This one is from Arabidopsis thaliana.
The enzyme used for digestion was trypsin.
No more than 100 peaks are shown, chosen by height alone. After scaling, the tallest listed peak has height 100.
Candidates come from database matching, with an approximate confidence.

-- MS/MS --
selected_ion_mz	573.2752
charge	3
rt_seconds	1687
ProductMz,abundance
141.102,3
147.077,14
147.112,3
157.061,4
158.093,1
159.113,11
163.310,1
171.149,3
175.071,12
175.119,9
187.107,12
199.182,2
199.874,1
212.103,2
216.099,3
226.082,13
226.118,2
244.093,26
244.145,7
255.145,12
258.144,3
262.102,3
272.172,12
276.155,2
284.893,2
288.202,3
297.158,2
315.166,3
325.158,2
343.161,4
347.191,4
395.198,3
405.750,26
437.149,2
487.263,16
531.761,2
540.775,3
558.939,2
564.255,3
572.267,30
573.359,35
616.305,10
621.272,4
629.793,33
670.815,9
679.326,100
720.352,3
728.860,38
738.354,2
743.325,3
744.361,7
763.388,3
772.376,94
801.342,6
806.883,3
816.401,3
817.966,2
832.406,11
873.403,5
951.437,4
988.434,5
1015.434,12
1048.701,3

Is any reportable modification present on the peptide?
No reportable modification.

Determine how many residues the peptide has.
A total of 15 residues.

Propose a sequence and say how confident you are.
SSSVVNRDEQESQPR - near certain, 99%

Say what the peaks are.
- y11++, 679.326
- y13++, 772.376
- y12++, 728.860
- y10++, 629.793
- b3-H2O, 244.093
- y4, 487.263
- a2, 147.077
- y2-NH3, 255.145
- internal SV, 187.107
- y2, 272.172
- b2, 175.071
- internal SV-CO, 159.113
- y5, 616.305
- y1, 175.119
- y11-NH3++, 670.815
- y6, 744.361
- y7, 873.403
- y8, 988.434
- b4-H2O, 343.161
- b2-H2O, 157.061
- y10-NH3++, 621.272
- y14-H2O++, 806.883
- y9-NH3++, 564.255
- internal SQ, 216.099
- b3, 262.102
- y12-NH3++, 720.352
- internal QP, 226.118
- y1-NH3, 158.093

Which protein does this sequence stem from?
Protein MODIFIER OF SNC1 1 (MOS1, Q9SB63), residues 527 to 541 (not unique: other genes encoding it, 4).